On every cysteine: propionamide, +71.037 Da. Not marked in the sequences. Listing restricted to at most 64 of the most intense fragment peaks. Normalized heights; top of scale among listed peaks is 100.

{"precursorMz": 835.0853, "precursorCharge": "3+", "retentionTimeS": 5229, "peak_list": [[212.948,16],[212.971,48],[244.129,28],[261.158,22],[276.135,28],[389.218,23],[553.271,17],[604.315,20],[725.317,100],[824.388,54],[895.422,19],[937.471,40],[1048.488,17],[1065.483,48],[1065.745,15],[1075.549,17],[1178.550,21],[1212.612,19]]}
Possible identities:
- QSGAFLSTSEGLIFQLVGDATHPQ (prob. 0.90)
Elemental formula: C111H171N29O37; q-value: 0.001; Observed mass: 2502.234 Da; Order taken from the database: Q1-L6, S7-G11, F14-Q15, G18-D19, A20-H22, P23-Q24
Fragment assignments: 725.317 (y7); 824.388 (y8); 1065.483 (b11); 937.471 (y9); 244.129 (y2); 276.135 (int(FQ)); 389.218 (int(IFQ)); 261.158 (int(FL)); 1178.550 (b12); 604.315 (b6); 1212.612 (y11); 1048.488 (y10-NH3); 553.271 (y5)

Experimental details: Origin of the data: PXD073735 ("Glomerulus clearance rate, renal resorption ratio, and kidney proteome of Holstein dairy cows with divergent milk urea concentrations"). The sample under study is from Bos taurus. Experimental condition: strain: German Holstein; material: kidney cortex and medulla; medium: total mixed ration, 15% crude protein. The proteins underwent trypsin digestion. The measurements were made on Q Exactive HF.